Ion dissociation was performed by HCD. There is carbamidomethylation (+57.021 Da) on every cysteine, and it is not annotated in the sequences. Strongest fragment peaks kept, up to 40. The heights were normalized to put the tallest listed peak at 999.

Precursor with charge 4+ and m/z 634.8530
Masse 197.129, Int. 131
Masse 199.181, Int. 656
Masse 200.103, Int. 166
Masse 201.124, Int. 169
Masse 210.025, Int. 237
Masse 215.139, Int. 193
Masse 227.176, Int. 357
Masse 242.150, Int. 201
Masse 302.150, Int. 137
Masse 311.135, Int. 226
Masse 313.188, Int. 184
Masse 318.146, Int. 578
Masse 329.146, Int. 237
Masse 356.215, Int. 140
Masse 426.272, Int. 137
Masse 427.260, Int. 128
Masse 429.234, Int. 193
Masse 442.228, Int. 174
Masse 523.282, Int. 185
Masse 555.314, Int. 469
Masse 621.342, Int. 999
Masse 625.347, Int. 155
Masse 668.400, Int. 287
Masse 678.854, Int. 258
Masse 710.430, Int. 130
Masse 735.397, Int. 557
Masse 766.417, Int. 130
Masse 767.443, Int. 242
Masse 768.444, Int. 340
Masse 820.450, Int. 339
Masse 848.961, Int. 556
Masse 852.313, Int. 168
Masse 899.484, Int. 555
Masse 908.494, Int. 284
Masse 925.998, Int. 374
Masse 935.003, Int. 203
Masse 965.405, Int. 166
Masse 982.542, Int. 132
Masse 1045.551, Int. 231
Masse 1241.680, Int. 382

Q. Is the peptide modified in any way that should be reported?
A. None.

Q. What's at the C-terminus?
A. Valine, i.e. V.

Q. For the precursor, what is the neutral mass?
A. Computed: 2535.383 Da. Method: (m/z − 1.00728) × 4.

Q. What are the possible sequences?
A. LLEAQIATGGIIDPVHSHRVPVDV
ID confidence: very high, 99%
Other candidates: none found

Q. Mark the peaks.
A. 197.13 = internal PV; 199.18 = a2; 200.10 = internal AQ; 227.18 = b2; 242.15 = internal QI; 311.14 = internal EAQ-H2O; 313.19 = internal AQI; 329.15 = internal EAQ; 356.22 = b3; 429.23 = y4; 442.23 = internal LEAQ; 523.28 = y9^2; 555.31 = b5; 621.34 = y11^2; 668.40 = b6; 678.85 = y12^2; 735.40 = y13^2; 820.45 = y15^2; 848.96 = y16^2; 899.48 = y17^2; 908.49 = y8; 926.00 = y18-H2O^2; 935.00 = y18^2; 982.54 = y19-H2O^2; 1045.55 = y9; 1241.68 = y11